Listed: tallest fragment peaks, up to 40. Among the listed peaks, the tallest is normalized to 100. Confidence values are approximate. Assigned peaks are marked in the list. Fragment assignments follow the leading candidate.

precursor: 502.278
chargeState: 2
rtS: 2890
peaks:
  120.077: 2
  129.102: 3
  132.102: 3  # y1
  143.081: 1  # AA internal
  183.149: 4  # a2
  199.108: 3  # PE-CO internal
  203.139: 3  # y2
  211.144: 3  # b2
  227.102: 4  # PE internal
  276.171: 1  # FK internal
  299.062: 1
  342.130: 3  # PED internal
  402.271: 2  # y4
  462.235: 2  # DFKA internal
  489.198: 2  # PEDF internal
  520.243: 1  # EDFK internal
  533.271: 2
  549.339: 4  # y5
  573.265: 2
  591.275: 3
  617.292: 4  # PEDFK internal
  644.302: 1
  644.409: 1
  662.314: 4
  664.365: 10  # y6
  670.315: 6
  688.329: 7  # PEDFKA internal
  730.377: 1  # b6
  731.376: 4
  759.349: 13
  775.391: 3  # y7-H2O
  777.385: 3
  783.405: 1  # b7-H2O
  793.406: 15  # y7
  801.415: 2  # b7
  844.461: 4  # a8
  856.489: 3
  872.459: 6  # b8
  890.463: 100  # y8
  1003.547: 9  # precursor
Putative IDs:
* LPEDFKAAL, probability 0.99
Molecular formula: C47H74N10O14
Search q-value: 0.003
Precursor neutral mass: 1002.541 Da

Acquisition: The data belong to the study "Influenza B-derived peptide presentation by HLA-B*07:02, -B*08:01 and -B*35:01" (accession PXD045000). Origin (species): Homo sapiens. Sample conditions: strain: C1R.B*07:02; material: B-lymphoblastoid cells; genotype: transfected with HLA-B*07:02; treatment: uninfected; extract: HLA class I peptides immunopurified with W6/32 antibody; fraction: pool 9. Peptides analyzed as is, no protease digest. The mass spectrometer used for acquisition was Q Exactive.